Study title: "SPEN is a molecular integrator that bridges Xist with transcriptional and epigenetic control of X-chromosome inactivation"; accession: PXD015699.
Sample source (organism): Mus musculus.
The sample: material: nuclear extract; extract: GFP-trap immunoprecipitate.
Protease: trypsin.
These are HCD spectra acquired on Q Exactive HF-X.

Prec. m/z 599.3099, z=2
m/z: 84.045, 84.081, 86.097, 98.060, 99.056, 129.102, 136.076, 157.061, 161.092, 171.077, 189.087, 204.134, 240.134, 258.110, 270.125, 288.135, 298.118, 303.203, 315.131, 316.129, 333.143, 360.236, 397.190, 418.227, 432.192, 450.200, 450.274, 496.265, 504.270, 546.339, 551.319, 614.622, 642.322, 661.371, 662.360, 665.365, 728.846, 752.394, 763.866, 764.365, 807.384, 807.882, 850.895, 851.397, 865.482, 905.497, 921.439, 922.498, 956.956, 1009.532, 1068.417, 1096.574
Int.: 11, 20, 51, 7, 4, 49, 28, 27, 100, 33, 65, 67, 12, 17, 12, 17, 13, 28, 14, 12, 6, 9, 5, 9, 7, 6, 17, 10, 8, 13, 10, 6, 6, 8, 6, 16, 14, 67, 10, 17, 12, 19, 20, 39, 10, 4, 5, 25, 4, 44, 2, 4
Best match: TSSGLSNTFVGK (confident, 99%)
Modified residues: none
Elemental formula: C51H84N14O19
Theoretical neutral mass: 1196.6037 Da
Error: +1.3 ppm
Matched intensity: 64%
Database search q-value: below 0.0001
Protein: Sentrin-specific protease 1 (Senp1, P59110)
Observed mass: 1196.605 Da
Stretches of unproven order: G11-K12
Ion assignments: 84.081 -> K-NH3 immonium, 86.097 -> L/I immonium, 129.102 -> y1-H2O, 161.092 -> a2, 171.077 -> b2-H2O, 189.087 -> b2, 204.134 -> y2, 258.110 -> b3-H2O, 303.203 -> y3, 315.131 -> b4-H2O, 333.143 -> b4, 450.200 -> int(SNTF), 450.274 -> y4, 496.265 -> y10-H2O²⁺, 551.319 -> y5, 665.365 -> y6, 752.394 -> y7, 865.482 -> y8, 922.498 -> y9, 1009.532 -> y10, 1096.574 -> y11